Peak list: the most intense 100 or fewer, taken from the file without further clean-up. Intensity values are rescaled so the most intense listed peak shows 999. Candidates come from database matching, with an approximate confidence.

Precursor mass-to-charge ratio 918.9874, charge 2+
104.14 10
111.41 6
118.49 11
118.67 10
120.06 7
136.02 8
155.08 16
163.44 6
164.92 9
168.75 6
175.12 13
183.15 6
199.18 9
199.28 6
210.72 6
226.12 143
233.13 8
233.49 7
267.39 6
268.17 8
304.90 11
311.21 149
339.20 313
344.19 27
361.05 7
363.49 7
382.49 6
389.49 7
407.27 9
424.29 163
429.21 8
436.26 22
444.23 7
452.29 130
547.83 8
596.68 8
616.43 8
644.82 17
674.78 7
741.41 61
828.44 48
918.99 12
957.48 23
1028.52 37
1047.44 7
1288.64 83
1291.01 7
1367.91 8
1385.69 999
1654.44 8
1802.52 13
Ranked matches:
- LPGALPPYAESPPC[Propionamide]VVR, 70%
Observed mass: 1835.960 Da
Labelled peaks:
int PG 155.08
y1 175.12
a2 183.15
int PGA 226.12
b3 268.17
a4 311.21
b4 339.20
a5 424.29
int PPYA 429.21
int PGALP 436.26
b5 452.29
y11++ 644.82
y6 741.41
y7 828.44
prec++ 918.99
y8 957.48
y9 1028.52
y11 1288.64
y12 1385.69

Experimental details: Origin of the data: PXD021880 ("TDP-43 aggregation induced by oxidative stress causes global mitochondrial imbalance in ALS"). Source organism: Mus musculus. The proteins had been digested by trypsin. MS/MS acquired on Q Exactive HF. Where isotope peaks gave a fragment's charge, it was converted to its singly charged m/z.